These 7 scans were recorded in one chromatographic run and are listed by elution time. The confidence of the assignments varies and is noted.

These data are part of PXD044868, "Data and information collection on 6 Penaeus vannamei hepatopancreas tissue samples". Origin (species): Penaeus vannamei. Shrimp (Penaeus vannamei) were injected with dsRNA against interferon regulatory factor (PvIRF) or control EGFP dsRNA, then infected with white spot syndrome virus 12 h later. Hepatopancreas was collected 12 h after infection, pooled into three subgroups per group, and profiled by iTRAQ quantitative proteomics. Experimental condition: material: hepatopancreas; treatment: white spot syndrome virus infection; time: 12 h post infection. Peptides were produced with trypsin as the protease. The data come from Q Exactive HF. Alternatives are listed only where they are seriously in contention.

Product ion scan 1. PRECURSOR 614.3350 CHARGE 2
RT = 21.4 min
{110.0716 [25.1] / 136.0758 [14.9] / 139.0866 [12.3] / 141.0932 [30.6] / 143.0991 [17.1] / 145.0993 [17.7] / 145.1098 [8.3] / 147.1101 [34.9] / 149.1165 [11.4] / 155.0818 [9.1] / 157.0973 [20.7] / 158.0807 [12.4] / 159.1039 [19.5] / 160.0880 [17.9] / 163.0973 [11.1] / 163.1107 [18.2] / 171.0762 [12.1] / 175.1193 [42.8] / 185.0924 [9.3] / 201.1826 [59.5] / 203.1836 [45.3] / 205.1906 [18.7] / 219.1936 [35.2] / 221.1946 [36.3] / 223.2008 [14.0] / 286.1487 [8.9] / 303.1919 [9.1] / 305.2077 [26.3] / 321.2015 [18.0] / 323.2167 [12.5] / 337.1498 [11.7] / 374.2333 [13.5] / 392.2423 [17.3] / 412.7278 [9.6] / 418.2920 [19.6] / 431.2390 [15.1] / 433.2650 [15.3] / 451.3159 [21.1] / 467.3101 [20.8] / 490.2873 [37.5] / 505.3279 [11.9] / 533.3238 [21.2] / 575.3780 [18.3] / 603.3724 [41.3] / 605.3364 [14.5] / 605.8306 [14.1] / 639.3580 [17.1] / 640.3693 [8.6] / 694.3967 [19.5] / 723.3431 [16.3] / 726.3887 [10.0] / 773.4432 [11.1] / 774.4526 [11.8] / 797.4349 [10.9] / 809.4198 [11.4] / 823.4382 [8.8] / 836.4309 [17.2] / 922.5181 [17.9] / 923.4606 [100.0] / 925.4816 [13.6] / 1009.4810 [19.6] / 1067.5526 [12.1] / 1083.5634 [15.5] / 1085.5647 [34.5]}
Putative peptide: (itraq8)-SLYEQQR
Estimated confidence: 0.45
Other candidates: none of these (confidence 0.55)
What each peak is: 136.0758 = immonium Y, 175.1193 = y1, 286.1487 = y2-NH3, 392.2423 = b1, 431.2390 = y3, 505.3279 = b2, 605.3364 = precursor-H2O^2+, 605.8306 = precursor-NH3^2+, 723.3431 = y5, 797.4349 = b4, 836.4309 = y6, 925.4816 = b5

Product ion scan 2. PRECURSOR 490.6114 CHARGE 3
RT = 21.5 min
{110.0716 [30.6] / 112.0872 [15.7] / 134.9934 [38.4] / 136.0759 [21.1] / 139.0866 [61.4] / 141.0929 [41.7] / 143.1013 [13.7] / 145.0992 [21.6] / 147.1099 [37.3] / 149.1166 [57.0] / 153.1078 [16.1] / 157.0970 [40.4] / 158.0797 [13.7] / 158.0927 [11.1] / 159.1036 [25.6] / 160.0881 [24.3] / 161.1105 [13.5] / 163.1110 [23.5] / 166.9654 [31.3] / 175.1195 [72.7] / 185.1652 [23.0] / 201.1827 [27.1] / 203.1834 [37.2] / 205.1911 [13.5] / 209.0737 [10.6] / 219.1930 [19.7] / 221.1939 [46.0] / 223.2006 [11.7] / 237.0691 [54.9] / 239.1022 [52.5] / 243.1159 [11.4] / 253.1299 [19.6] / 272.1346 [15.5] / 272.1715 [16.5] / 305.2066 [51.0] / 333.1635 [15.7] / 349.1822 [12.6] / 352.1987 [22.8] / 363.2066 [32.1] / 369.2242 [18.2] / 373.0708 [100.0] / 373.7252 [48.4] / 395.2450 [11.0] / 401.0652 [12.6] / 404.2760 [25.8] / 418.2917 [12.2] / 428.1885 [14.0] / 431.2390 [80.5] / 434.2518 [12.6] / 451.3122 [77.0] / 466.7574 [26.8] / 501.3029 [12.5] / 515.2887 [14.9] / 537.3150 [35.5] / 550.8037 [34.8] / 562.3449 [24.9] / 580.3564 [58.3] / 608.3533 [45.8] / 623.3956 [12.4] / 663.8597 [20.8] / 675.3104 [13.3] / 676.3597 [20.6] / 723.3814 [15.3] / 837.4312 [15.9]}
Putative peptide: (itraq8)-GRLDDAPAPPR at M+1
Estimated confidence: 0.99
What each peak is: 112.0872 = immonium R-NH3, 158.0927 = y1-NH3, 175.1195 = y1, 272.1715 = y2, 352.1987 = y3-NH3, 369.2242 = y3, 373.7252 = b4^2+, 431.2390 = b5^2+, 466.7574 = b6^2+, 501.3029 = b2-NH3, 515.2887 = b7^2+, 537.3150 = y5, 550.8037 = b8^2+, 608.3533 = y6, 723.3814 = y7

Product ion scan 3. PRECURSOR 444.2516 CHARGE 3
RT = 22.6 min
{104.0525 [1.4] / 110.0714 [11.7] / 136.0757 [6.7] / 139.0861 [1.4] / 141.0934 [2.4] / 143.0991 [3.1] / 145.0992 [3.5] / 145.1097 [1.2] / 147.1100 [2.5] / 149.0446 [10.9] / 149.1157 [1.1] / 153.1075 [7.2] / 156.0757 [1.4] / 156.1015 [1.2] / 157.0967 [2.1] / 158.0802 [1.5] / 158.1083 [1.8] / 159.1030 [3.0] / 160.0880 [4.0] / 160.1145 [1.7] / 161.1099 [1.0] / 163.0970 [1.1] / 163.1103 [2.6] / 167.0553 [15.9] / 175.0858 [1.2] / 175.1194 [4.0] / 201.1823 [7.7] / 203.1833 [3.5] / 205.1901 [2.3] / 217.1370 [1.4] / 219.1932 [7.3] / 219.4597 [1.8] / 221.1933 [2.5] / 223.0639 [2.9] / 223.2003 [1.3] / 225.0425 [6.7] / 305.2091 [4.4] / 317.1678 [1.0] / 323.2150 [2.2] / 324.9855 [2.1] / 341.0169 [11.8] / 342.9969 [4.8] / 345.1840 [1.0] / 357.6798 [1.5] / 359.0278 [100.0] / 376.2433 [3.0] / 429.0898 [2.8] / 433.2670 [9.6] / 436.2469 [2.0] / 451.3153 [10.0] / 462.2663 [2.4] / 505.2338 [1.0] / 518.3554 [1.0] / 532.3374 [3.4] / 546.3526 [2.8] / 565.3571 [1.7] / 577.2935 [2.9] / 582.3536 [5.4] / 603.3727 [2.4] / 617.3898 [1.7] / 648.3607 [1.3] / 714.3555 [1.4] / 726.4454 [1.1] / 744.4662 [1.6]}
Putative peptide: (itraq8)-AGLAHDSSIR
Estimated confidence: 0.85
Other candidates: none of these (confidence 0.15)
What each peak is: 110.0714 = immonium H, 175.1194 = y1, 357.6798 = y6^2+, 376.2433 = b1, 433.2670 = b2, 462.2663 = y4, 518.3554 = a3, 546.3526 = b3, 577.2935 = y5, 617.3898 = b4, 714.3555 = y6

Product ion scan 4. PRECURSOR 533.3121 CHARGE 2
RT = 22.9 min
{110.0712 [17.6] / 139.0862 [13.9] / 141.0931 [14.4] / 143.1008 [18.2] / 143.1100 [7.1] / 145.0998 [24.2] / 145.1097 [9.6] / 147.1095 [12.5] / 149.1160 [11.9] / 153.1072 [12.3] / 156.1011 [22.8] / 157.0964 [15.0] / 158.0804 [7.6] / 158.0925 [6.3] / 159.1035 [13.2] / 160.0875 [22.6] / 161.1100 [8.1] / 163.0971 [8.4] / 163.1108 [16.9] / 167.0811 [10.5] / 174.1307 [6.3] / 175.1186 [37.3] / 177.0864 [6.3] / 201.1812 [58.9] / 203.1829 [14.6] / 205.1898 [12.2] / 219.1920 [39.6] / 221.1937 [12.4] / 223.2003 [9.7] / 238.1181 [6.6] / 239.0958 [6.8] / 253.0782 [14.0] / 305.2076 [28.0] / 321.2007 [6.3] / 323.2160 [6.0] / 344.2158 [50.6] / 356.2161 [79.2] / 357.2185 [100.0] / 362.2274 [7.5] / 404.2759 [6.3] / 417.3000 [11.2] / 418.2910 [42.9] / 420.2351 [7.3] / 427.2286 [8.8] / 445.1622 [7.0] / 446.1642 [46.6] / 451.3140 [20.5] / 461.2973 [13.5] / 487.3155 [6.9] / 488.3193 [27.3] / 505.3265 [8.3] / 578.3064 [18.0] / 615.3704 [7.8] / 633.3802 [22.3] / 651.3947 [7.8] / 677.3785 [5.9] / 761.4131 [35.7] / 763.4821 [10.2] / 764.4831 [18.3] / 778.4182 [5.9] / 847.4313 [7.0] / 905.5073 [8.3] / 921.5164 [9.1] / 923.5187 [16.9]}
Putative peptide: (itraq8)-GTDVTLR
Estimated confidence: 0.65
Other candidates: none of these (confidence 0.35)
What each peak is: 158.0925 = y1-NH3, 175.1186 = y1, 362.2274 = b1, 488.3193 = y4, 578.3064 = b3, 677.3785 = b4, 778.4182 = b5

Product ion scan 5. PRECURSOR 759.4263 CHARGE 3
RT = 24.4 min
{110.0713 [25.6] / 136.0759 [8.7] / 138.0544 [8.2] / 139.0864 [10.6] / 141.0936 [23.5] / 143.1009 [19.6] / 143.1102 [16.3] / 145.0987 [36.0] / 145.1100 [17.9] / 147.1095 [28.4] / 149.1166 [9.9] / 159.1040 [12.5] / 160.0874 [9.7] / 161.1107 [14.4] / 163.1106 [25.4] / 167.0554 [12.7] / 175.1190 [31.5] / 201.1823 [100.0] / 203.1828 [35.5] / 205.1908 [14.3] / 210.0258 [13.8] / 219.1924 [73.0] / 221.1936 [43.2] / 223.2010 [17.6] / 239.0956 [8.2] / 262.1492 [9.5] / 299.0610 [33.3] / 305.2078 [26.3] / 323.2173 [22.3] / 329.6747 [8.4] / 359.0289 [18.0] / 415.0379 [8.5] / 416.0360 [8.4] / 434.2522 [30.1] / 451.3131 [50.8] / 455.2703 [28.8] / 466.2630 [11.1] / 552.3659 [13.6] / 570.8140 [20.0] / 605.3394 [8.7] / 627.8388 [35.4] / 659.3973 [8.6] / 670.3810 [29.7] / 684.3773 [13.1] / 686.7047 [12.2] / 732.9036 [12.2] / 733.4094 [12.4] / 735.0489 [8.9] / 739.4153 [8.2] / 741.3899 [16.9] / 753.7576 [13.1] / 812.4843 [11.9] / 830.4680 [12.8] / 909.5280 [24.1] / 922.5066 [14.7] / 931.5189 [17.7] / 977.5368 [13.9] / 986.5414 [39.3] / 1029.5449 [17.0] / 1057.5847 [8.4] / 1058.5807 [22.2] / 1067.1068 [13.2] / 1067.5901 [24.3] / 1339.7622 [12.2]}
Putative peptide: (itraq8)-EHK(itraq8)DNLPPYTK(itraq8) + a sodium ion in place of a proton (+21.982 Da) (site open)
Estimated confidence: 0.90
What each peak is: 110.0713 = immonium H, 136.0759 = immonium Y, 434.2522 = b1, 451.3131 = y1, 455.2703 = y5^2+, 552.3659 = y2, 570.8140 = b4^2+, 627.8388 = b5^2+, 684.3773 = b6^2+, 732.9036 = b7^2+, 733.4094 = b7^2+ iso1, 753.7576 = precursor-NH3^3+, 812.4843 = y4, 909.5280 = y5

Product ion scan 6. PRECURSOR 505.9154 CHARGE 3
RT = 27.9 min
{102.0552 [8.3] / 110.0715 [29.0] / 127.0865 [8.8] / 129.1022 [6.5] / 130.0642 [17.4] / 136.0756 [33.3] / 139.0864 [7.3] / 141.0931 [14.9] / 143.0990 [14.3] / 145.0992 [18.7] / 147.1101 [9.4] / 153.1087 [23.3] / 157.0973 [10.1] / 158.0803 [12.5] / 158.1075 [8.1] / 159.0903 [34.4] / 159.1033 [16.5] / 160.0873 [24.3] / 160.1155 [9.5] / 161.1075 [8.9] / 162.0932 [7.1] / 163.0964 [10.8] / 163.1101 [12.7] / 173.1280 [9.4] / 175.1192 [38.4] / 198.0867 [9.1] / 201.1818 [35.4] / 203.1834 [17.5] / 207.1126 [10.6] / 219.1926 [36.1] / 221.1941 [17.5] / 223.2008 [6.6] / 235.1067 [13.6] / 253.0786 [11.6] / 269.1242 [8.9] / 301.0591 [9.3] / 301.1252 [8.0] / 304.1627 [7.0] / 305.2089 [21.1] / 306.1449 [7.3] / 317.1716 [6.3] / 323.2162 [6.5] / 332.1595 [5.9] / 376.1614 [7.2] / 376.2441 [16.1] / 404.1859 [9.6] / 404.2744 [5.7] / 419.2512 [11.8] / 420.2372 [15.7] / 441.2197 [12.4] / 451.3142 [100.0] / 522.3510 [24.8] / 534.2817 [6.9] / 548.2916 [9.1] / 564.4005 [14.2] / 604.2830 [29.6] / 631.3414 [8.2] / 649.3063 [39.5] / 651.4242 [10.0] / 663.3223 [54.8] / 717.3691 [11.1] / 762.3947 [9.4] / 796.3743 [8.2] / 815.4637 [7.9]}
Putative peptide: (itraq8)-DNDFIYHER at M+3
Estimated confidence: 0.90
What each peak is: 102.0552 = immonium E, 110.0715 = immonium H, 136.0756 = immonium Y, 175.1192 = y1, 304.1627 = y2, 420.2372 = b1, 441.2197 = y3, 534.2817 = b2, 604.2830 = y4, 649.3063 = b3, 717.3691 = y5, 796.3743 = b4

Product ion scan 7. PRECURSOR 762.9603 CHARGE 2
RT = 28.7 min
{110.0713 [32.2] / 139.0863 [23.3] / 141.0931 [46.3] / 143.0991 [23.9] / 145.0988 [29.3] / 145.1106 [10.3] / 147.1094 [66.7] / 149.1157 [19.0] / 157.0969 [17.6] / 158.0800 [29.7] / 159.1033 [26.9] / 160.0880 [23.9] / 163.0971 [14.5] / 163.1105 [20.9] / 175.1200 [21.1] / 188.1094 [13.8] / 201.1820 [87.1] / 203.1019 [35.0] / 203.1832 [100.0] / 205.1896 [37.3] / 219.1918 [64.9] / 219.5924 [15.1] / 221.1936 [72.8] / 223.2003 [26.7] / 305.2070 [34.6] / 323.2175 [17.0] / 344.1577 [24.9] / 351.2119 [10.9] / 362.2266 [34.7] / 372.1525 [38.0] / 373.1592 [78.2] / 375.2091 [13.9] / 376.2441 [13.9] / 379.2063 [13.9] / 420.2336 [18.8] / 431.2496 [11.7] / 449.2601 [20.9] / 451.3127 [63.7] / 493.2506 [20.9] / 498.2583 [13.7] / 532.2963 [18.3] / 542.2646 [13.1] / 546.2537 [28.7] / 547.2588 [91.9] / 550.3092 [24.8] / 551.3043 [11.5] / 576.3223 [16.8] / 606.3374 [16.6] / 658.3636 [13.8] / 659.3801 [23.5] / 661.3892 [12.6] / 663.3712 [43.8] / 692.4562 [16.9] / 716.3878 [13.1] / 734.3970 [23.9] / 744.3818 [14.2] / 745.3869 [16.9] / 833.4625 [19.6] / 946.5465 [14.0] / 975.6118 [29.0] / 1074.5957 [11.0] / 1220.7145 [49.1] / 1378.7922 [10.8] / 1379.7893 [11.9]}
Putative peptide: (itraq8)-GSTPSVLQK(itraq8)
Estimated confidence: 0.80
Other candidates: none of these (confidence 0.20)
What each peak is: 362.2266 = b1, 431.2496 = b2-H2O, 449.2601 = b2, 451.3127 = y1, 532.2963 = b3-H2O, 550.3092 = b3, 692.4562 = y3, 716.3878 = b5-H2O, 734.3970 = b5, 833.4625 = b6, 946.5465 = b7, 975.6118 = y6, 1074.5957 = b8